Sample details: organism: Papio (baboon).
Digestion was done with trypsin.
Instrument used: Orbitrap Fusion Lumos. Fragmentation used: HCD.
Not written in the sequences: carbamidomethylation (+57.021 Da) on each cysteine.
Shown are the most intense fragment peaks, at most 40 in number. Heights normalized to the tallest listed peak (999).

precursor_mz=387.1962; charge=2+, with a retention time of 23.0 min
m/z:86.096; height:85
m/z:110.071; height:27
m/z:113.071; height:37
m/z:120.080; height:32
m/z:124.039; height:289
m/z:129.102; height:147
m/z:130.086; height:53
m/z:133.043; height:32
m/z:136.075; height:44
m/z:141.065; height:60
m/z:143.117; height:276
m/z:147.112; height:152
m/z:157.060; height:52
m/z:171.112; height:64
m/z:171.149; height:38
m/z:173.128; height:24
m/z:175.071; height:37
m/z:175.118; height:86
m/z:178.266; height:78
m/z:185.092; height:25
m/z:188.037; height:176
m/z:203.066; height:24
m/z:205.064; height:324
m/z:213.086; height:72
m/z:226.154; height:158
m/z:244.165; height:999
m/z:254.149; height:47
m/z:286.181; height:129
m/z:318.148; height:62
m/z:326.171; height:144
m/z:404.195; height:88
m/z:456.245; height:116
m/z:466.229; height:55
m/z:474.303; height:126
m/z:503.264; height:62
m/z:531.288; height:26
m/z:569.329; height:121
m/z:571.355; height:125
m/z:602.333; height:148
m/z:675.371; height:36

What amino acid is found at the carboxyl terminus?
Residue: lysine (K).

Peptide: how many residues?
Residues: 7.

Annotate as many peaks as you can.
y1+ +K at 147.112 | y2+ +P at 244.165 | y4+ +PD at 456.245 | y5+ +L at 569.329 | b2+ +GM(+15.99) at 205.064 | b3+ +L at 318.148 | y1-H2O+ at 129.102 | y1-NH3+ at 130.086 | y2-H2O+ at 226.154 | b2-CH4SO+ at 141.065 | b3-CH4SO+ at 254.149 | b5-CH4SO+ at 466.229 | internal-PD-CO at 185.092 | internal-PD at 213.086 | internal-LPD at 326.171 | imm(L/I) at 86.096

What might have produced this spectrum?
GM(+15.99)LPDPK [0.99]